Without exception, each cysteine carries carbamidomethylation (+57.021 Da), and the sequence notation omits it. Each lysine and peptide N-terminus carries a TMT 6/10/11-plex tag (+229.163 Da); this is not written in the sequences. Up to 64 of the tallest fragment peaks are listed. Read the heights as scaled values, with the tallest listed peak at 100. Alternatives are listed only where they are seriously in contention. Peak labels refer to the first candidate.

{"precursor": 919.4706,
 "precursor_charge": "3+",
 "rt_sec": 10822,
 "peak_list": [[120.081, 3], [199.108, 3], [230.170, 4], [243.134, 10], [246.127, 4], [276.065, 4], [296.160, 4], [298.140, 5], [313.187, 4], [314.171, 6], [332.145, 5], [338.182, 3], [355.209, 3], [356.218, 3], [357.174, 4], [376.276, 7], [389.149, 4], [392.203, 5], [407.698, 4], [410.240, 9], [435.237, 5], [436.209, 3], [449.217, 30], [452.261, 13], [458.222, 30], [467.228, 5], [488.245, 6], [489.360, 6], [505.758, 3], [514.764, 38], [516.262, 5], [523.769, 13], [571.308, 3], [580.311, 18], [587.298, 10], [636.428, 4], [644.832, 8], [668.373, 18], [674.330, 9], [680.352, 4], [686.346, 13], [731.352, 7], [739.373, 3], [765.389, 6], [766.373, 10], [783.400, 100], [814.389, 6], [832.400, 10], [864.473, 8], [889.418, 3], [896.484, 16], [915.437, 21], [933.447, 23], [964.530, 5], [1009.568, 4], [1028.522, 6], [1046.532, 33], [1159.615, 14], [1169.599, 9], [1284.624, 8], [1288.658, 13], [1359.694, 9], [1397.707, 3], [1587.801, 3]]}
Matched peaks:
332.15  y3 +PTD
488.25  y4 +R
686.35  y6 +PT
783.40  y7 +P
392.20  y7^2+
896.48  y8 +L
1009.57  y9 +I
1169.60  y10 +C
1284.62  y11 +D
1397.71  y12 +L
516.26  b3 +DGN
587.30  b4 +A
674.33  b5 +S
731.35  b6 +G
832.40  b7 +T
933.45  b8 +T
1046.53  b9 +L
1159.62  b10 +L
1288.66  b11 +E
1359.69  b12 +A
1587.80  b14 +LD
765.39  y7-18
766.37  y7-17
814.39  b7-18
915.44  b8-18
1028.52  b9-18
199.11  internal-PT
243.13  internal-LE
276.07  internal-DC
296.16  internal-PPT
314.17  internal-LEA
355.21  internal-PTR
356.22  internal-LLE
389.15  internal-LDC
452.26  internal-PPTR
230.17  tag ion
Possible peptides:
1) DGNASGTTLLEALDCILPPTRPTD, 99%
Mods: only the fixed ones
Calculated monoisotopic mass: 2755.3901 Da
Mass error: -0.1 ppm
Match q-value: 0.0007
Precursor neutral mass: 2755.390 Da
Peptide ends: one end was not made by the enzyme

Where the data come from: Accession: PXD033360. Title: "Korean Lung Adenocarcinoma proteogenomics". The sample was taken from Homo sapiens. Conditions of this sample: material: lung tissue; clinical group: never-smoker lung adenocarcinoma without EGFR or ALK alteration; extract: tryptic peptides, high-pH reversed-phase fraction, global proteome; fraction: 18. The enzyme used for digestion was trypsin. Fragmentation was carried out by HCD, with Q Exactive as the instrument.